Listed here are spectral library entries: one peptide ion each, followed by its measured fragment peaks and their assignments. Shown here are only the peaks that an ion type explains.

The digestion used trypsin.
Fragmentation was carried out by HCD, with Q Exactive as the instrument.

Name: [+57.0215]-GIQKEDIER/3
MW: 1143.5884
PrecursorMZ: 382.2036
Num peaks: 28
84.045 5 immonium E-H2O
84.082 12 immonium K-NH3
86.097 58 immonium L/I
87.056 16 a1
101.072 4 immonium Q
102.055 4 immonium E
158.092 2 y1-NH3
175.119 23 y1
200.139 88 a2
228.134 8 b2
242.149 2 IQ internal
286.150 3 y2-H2O
287.134 3 y2-NH3
304.162 24 y2
386.203 4 y6-H2O^2
386.693 3 y6-NH3^2
395.209 13 y6^2
417.246 24 y3
450.233 83 y7-H2O^2
450.727 100 y7-NH3^2
459.238 12 y7^2
501.228 4 QKED internal
515.778 3 y8^2
532.273 24 y4
643.303 7 y5-H2O
661.315 44 y5
728.353 3 b6
789.409 6 y6
Posterior probability: 0.85

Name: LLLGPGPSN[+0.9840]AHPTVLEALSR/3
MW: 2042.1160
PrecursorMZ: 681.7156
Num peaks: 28
143.118 13 LG-CO internal
155.082 7 GP internal
157.134 19 AL-CO internal
171.113 10 LG internal
173.129 15 TV-CO internal
175.119 20 y1
185.129 12 AL internal
199.181 75 a2
201.124 23 TV internal
227.176 75 b2
284.197 11 LLG internal
397.282 6 b4
446.275 7 y4
454.192 8 PGPSN[+0.9840] internal
493.288 12 y9^2
568.629 17 y17^3
575.321 7 y5
688.404 9 y6
746.892 31 y14^2
775.403 46 y15^2
823.930 92 y16^2
843.436 14 y17-H2O^2
852.440 100 y17^2
888.521 6 y8
908.982 62 y18^2
985.570 51 y9
1122.626 11 y10
1193.671 8 y11
Posterior probability: 0.95

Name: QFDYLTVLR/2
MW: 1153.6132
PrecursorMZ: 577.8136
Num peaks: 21
84.045 7 immonium Q-NH3
86.097 56 immonium L/I
101.072 9 a1
120.081 87 immonium F
136.076 49 immonium Y
173.129 100 TV-CO internal
175.119 23 y1
201.124 50 TV internal
248.140 16 a2
258.123 5 b2-H2O
259.107 7 b2-NH3
276.134 4 b2
288.202 8 y2
373.150 7 b3-H2O
374.134 10 b3-NH3
387.272 9 y3
488.321 42 y4
568.809 66 precursor-H2O^2
601.402 32 y5
764.469 16 y6
879.494 32 y7
Posterior probability: 0.99

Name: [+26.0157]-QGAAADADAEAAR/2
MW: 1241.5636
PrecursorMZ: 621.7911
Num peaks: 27
101.072 10 immonium Q
115.087 6 AA-CO internal
127.087 10 a1
143.082 7 AA internal
155.081 7 b1
175.119 29 y1
184.108 8 a2
195.076 16 b2-NH3
212.103 45 b2
255.145 22 a3
258.108 11 AAD internal
266.114 27 b3-NH3
283.140 78 b3
317.193 14 y3
337.150 43 b4-NH3
354.177 37 b4
408.189 14 b5-NH3
425.212 8 b5
446.236 11 y4
517.273 27 y5
613.279 13 precursor-NH3^2
632.298 26 y6
703.335 45 y7
818.363 100 y8
889.401 78 y9
960.439 64 y10
1031.479 17 y11
Posterior probability: 0.85